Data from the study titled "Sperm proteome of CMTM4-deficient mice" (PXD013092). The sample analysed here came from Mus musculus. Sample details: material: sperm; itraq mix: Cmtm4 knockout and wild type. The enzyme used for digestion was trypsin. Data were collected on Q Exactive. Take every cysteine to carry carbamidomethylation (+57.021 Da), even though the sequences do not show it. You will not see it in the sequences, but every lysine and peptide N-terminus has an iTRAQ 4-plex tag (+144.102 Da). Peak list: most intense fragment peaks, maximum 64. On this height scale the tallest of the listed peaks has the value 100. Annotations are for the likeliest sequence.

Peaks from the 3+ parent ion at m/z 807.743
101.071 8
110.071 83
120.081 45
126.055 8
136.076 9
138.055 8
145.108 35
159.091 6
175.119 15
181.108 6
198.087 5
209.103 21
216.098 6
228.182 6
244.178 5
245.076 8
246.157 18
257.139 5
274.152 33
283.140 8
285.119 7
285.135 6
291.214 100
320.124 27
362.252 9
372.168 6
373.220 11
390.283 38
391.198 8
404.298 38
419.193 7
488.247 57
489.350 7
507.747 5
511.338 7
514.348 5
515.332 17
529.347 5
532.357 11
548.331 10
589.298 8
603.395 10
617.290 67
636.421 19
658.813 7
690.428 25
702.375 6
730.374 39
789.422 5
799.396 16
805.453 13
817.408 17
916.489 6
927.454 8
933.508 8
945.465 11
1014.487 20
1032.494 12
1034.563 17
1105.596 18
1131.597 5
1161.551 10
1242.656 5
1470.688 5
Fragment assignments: 291.214 y1, 404.298 y2, 532.357 y3, 603.395 y4, 690.428 y5, 805.453 y6, 933.508 y7, 1034.563 y8, 1105.596 y9, 1242.656 y10, 274.152 b1, 373.220 b2, 488.247 b3, 617.290 b4, 730.374 b5, 817.408 b6, 945.465 b7, 1032.494 b8, 658.813 b10²⁺, 514.348 y3-H2O, 515.332 y3-NH3, 916.489 y7-NH3, 799.396 b6-H2O, 927.454 b7-H2O, 1014.487 b8-H2O, 1161.551 b9-H2O, 1470.688 b12-H2O, 246.157 a1, 589.298 a4, 702.375 a5, 181.108 int(HA-CO), 198.087 int(SQ-H2O), 209.103 int(HA), 216.098 int(SQ), 245.076 int(DE), 257.139 int(FH-CO), 285.135 int(FH), 372.168 int(SFH), 101.071 Q immonium, 110.071 H immonium, 120.081 F immonium, 145.108 tag ion
Sequences that fit:
#1 EVDELSQSFHATQDSAQLK 99%
Calculated mass: 2420.2063 Da | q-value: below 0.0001 | Protein: Protein Niban 1 (Niban1, Q3UW53) | Position in protein: 371-389 | Residues the ladder does not order: none